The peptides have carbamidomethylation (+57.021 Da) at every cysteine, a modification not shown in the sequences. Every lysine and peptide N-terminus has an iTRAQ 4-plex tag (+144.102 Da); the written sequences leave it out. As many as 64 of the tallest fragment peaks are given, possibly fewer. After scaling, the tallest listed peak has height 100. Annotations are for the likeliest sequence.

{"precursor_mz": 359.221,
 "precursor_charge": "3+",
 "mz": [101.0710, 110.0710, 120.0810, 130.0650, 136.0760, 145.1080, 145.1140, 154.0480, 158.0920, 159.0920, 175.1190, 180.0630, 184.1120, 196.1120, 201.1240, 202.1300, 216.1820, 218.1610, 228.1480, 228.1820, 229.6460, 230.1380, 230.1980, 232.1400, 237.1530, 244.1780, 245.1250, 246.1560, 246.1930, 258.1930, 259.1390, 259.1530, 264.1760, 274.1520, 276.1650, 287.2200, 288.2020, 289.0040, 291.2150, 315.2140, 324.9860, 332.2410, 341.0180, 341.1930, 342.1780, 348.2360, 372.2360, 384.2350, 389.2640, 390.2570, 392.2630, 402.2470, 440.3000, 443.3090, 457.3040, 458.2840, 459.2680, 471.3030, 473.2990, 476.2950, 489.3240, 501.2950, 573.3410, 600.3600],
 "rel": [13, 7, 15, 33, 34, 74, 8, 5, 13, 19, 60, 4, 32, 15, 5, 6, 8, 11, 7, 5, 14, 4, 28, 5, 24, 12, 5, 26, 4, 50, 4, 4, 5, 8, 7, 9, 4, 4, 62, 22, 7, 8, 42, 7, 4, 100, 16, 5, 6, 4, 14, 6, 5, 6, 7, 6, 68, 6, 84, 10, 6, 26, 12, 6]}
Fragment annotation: immonium Q (101.0710), tag ion (145.1080), immonium W (159.0920), y3-NH3^2 (230.1380), a1 (230.1980), b1 (258.1930), a2 (287.2200), y1 (291.2150), b2 (315.2140), y2 (348.2360), y3-H2O (458.2840), y3-NH3 (459.2680), a3 (473.2990), y3 (476.2950), b3 (501.2950), b4 (600.3600)
Top hit: LGWVQGK
Reliability: secure
Alternative assignments: none found
Molecular formula: C45[13C]6H82N12[15N]2O11
Calculated mass: 1074.6429 Da
Backbone bonds with an ion: 6 of 6
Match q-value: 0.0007
Protein: Carboxylesterase 5A (Ces5a, Q6AW46)
Residues: 37-43
Species: Mus musculus
Neutral mass: 1074.641 Da
Order not shown by the fragments: none

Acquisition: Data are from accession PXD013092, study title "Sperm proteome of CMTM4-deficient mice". The sample was taken from Mus musculus. The sample: material: sperm; itraq mix: Cmtm4 knockout and wild type. Proteins were digested with trypsin. Which instrument? Q Exactive.